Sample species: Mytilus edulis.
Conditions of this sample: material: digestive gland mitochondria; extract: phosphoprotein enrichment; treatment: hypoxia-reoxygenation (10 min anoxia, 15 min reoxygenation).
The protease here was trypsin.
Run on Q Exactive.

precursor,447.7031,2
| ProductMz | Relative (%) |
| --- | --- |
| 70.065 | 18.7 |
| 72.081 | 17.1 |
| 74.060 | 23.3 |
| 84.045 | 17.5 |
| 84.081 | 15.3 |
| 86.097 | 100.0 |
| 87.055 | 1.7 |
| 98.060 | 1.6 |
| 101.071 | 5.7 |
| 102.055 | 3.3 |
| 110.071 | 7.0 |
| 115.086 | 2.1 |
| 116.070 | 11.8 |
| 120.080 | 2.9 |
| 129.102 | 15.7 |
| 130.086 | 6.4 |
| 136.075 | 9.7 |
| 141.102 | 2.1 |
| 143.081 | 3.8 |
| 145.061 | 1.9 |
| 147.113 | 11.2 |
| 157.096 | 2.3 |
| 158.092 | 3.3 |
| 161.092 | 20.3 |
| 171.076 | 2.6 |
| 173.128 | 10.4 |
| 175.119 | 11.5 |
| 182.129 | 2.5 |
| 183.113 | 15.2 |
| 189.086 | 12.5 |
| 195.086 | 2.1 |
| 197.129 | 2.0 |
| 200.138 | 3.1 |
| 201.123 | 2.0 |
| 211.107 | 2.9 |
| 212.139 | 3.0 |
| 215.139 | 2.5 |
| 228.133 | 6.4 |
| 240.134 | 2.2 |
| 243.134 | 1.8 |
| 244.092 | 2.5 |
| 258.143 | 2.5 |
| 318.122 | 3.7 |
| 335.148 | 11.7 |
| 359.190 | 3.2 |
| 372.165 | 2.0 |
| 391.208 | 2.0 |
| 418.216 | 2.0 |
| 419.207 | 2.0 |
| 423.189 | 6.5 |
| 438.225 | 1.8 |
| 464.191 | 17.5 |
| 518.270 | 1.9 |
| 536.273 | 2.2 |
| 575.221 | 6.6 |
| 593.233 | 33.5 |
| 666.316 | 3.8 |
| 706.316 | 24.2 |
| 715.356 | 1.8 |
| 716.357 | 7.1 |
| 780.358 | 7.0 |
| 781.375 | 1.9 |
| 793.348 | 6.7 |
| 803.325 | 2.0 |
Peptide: TSLEEC(+57.02)R
P(correct): 0.99
PTMs: carbamidomethylation on C6
Elemental formula: C34H59N11O15S
Share of listed intensity explained: 61%
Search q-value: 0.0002
Protein match: Tumor necrosis factor alpha-induced protein 8-like protein (MEDL_10306, A0A8S3QJA0)
Species: Mytilus edulis
Precursor neutral mass: 893.392 Da
Stretches of unproven order: none
Labelled peaks: a(1) at 74.060; Imm-E-H2O at 84.045; Imm-L/I at 86.097; Imm-E at 102.055; y(1)-NH3 at 158.092; a(2) at 161.092; b(2)-H2O at 171.076; internal SL-CO at 173.128; y(1) at 175.119; internal SL-H2O at 183.113; b(2) at 189.086; internal SL at 201.123; internal LE-CO at 215.139; internal LE at 243.134; y(2)-NH3 at 318.122; y(2) at 335.148; y(3) at 464.191; y(4)-H2O at 575.221; y(4) at 593.233; y(5) at 706.316; y(6) at 793.348